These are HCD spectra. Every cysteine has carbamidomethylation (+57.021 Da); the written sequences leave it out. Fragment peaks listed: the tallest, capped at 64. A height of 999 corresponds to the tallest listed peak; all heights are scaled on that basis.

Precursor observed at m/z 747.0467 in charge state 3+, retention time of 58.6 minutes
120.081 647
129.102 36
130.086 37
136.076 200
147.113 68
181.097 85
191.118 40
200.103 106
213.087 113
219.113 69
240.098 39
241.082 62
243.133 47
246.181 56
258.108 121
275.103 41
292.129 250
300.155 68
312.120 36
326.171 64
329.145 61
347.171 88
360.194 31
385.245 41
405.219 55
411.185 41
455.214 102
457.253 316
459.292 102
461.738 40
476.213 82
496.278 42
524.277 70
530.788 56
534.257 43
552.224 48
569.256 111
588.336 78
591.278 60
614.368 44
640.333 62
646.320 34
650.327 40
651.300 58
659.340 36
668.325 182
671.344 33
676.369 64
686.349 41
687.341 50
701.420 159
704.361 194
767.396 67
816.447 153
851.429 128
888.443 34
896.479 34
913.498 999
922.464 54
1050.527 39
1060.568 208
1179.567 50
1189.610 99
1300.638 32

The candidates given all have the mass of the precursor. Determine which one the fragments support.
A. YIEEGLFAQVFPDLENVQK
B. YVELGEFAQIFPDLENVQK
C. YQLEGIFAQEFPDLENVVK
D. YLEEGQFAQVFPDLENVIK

The answer is YQLEGIFAQEFPDLENVVK, option C.

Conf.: 99%
Fragment annotation: Imm-F = 120.081 | y1-H2O = 129.102 | y1-NH3 = 130.086 | Imm-Y = 136.076 | y1 = 147.113 | int FA-CO = 191.118 | int AQ = 200.103 | int PD = 213.087 | int FA = 219.113 | int QE-H2O = 240.098 | int LE = 243.133 | y2 = 246.181 | int QE = 258.108 | b2-NH3 = 275.103 | b2 = 292.129 | int LEG = 300.155 | int PDL = 326.171 | int AQE = 329.145 | int FAQ = 347.171 | int PDLE = 455.214 | y8^2 = 457.253 | y4 = 459.292 | int FAQE = 476.213 | y9^2 = 530.788 | b4 = 534.257 | int PDLEN = 569.256 | y5 = 588.336 | b5 = 591.278 | y11-H2O^2 = 650.327 | y11^2 = 659.340 | int PDLENV = 668.325 | a6 = 676.369 | b6-H2O = 686.349 | b6-NH3 = 687.341 | y6 = 701.420 | b6 = 704.361 | y7 = 816.447 | b7 = 851.429 | y8-NH3 = 896.479 | y8 = 913.498 | b8 = 922.464 | b9 = 1050.527 | y9 = 1060.568 | b10 = 1179.567 | y10 = 1189.610 | y11-NH3 = 1300.638